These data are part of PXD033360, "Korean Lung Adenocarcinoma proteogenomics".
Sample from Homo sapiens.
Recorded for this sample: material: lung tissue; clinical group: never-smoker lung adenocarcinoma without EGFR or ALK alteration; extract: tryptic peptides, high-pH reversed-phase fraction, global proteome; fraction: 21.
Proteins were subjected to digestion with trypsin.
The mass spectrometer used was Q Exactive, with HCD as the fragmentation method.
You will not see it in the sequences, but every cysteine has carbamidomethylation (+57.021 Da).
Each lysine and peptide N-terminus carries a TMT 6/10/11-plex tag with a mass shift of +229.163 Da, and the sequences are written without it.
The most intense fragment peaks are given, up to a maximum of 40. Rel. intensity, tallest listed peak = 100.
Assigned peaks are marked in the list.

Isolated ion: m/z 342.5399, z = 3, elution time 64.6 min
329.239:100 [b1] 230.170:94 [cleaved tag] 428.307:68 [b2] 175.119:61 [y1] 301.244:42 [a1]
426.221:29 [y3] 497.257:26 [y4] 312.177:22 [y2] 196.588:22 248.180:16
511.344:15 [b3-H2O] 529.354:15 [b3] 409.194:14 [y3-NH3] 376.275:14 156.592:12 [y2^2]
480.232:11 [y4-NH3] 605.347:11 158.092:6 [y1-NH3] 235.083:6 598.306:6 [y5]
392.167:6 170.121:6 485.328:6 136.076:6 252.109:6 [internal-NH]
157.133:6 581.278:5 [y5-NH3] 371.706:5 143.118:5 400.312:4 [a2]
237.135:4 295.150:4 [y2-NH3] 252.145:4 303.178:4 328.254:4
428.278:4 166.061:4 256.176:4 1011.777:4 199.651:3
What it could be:
* VVTANHR	almost certain
PTMs: only the fixed ones; Chemical formula: C41[13C]4H77N14[15N]O12; Monoisotopic mass: 1024.5981 Da; Precursor mass error: -0.2 ppm; Matched intensity: 79%; Bond coverage: 6 of 6; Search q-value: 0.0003; Protein: GTPase-activating protein and VPS9 domain-containing protein 1 (GAPVD1, Q14C86); Organism: Homo sapiens; Observed mass: 1024.598 Da; Order taken from the database: none